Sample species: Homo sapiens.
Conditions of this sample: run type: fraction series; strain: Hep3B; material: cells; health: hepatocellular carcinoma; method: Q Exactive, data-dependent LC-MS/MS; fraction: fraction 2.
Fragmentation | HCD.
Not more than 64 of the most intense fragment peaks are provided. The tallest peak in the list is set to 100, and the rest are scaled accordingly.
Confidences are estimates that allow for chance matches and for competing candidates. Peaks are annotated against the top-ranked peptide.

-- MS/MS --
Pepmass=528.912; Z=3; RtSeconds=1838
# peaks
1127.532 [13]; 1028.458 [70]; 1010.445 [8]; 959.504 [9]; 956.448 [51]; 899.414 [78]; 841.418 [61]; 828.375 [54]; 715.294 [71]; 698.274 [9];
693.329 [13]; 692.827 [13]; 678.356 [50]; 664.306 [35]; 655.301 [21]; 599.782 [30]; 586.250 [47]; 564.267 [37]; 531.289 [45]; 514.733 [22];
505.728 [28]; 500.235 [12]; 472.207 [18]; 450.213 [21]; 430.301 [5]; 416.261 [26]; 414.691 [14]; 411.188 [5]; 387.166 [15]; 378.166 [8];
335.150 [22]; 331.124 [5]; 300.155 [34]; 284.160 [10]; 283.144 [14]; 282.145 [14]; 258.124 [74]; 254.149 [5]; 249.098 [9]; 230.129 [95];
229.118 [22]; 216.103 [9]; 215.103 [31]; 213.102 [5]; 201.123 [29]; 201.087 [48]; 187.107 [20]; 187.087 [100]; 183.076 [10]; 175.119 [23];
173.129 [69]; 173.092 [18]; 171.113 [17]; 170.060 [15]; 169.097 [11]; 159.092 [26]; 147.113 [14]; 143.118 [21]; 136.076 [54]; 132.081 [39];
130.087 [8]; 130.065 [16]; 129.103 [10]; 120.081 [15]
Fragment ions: 143.118 (int(AV-CO)) | 159.092 (W immonium) | 171.113 (int(AV)) | 173.092 (int(EA-CO)) | 175.119 (y1) | 183.076 (int(EA-H2O)) | 201.087 (int(EA)) | 201.123 (int(VE-CO)) | 229.118 (int(VE)) | 230.129 (a2) | 258.124 (b2) | 282.145 (int(EAV-H2O)) | 300.155 (int(EAV)) | 335.150 (y2) | 387.166 (b3) | 414.691 (y6(2+)) | 450.213 (y7(2+)) | 472.207 (y3) | 505.728 (y8-H2O(2+)) | 514.733 (y8(2+)) | 564.267 (y9(2+)) | 586.250 (y4) | 599.782 (y10(2+)) | 655.301 (y11-H2O(2+)) | 664.306 (y11(2+)) | 698.274 (y5-NH3) | 715.294 (y5) | 828.375 (y6) | 899.414 (y7) | 1010.445 (y8-H2O) | 1028.458 (y8) | 1127.532 (y9)
Sequence: AWEAVEALENHC[Carbamidomethyl]R (very strong)
Mods: carbamidomethylation on C12
Cleavages seen: 11 of 12
Species: Homo sapiens
Measured neutral mass: 1583.714 Da
Order not shown by the fragments: A1-W2